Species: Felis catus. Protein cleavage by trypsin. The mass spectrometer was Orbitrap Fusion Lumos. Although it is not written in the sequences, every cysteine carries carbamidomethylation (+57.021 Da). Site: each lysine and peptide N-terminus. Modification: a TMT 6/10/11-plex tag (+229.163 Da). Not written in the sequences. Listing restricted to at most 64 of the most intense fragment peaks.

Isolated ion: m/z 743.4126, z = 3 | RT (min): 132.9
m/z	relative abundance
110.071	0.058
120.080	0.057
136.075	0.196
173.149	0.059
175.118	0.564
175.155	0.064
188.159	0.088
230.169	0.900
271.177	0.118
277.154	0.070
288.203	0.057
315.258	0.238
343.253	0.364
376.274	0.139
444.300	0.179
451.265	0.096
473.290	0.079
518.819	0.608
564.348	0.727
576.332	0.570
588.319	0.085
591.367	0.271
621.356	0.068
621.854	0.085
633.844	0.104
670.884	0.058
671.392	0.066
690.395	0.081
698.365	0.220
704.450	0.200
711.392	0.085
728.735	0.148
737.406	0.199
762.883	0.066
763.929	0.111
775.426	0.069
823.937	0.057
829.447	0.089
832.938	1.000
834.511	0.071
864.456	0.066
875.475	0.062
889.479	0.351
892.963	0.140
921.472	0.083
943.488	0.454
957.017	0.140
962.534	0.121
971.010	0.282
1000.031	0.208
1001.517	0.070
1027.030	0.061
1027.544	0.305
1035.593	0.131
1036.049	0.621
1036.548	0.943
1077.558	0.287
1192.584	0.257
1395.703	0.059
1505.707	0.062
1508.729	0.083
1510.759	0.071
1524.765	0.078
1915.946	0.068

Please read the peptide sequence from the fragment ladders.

Precursor neutral mass is 2227.216 Da (m/z 743.4126, charge state 3+).

y series, C-terminal residue first, counted from water plus a proton (19.018):
y1 175.118: +156.100 = R
y2 288.203: +113.085 = L/I
y3 451.265: +163.062 = Y
y4 564.348: +113.083 = L/I
y? 1524.765: +960.417 = unidentified residues
How far from the last y ion to MH+? 703.46 = unidentified residues

b series read N-terminus first; origin at a proton (1.007):
b1 343.253: +342.246 = L/I with the terminal +229.16
b2 444.300: +101.047 = T
b3 591.367: +147.067 = F
b4 704.450: +113.083 = L/I
b6 962.534: +258.084 = maybe E + E
b7 1077.558: +115.024 = D
b8 1192.584: +115.026 = D

The complement of y 564.348 lies 472.30 from b 1192.584: maybe D + K(+229.16); order not shown

Partial sequence: LTFL[258.084]DD[472.30]LYLR. Any L could be I.

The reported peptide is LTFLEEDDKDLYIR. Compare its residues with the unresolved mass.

258.084 Da is EE, whose residues add up to 258.085.
472.30 Da is K[TMT6plex]D, whose residues add up to 472.285.
Total: 2227.214 Da calculated, 2227.216 Da from the precursor.

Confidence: very high
Peaks accounted for: 120.080 immonium F, 136.075 immonium Y, 175.118 y1, 230.169 tag ion, 271.177 y2-NH3, 277.154 int. LY, 288.203 y2, 315.258 a1, 343.253 b1, 444.300 b2, 451.265 y3, 473.290 int. DK, 518.819 y6²⁺, 564.348 y4, 576.332 y7²⁺, 588.319 int. DDK, 591.367 b3, 633.844 y8²⁺, 698.365 y9²⁺, 704.450 b4, 737.406 precursor-H2O³⁺, 762.883 y10²⁺, 775.426 b9²⁺, 823.937 b10-H2O²⁺, 832.938 b10²⁺, 889.479 b11²⁺, 892.963 y12²⁺, 943.488 y13²⁺, 962.534 b6, 971.010 b12²⁺, 1027.544 b13²⁺, 1077.558 b7, 1192.584 b8, 1524.765 y10